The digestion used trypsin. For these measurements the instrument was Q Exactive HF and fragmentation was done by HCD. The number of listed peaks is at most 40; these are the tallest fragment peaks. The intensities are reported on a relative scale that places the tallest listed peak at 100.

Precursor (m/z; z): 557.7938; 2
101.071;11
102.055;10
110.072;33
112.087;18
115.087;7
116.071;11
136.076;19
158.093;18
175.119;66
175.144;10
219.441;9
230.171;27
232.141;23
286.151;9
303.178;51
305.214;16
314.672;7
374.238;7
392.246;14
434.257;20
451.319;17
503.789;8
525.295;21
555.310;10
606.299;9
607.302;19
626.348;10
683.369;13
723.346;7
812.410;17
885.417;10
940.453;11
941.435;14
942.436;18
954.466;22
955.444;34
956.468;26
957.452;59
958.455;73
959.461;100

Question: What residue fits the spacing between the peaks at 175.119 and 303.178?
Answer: The residue matching the gap of 128.059 is glutamine (Q), residue mass 128.059.

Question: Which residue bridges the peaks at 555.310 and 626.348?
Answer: A difference of 71.038 is observed; it matches alanine (A), residue mass 71.037.

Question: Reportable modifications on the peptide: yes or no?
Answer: Yes, namely a TMTpro tag on the N-terminus.

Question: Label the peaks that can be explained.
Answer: 175.119 -> y1 +R | 303.178 -> y2 +Q | 723.346 -> y6 | 392.246 -> b1 +[TMTpro]-S | 555.310 -> b2 +Y | 626.348 -> b3 +A | 683.369 -> b4 +G | 812.410 -> b5 +E | 158.093 -> y1-NH3 | 286.151 -> y2-NH3 | 101.071 -> imm Q | 102.055 -> imm E | 112.087 -> imm R-NH3 | 136.076 -> imm Y | 305.214 -> cleaved tag

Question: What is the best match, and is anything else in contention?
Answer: [TMTpro]-SYAGEQR
Chance of being right: 99%

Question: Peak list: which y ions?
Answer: y1, y2 and y6.

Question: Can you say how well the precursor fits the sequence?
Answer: We calculate m/z 557.7942, so the error is -0.8 ppm.

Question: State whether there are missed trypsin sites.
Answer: No missed cleavages.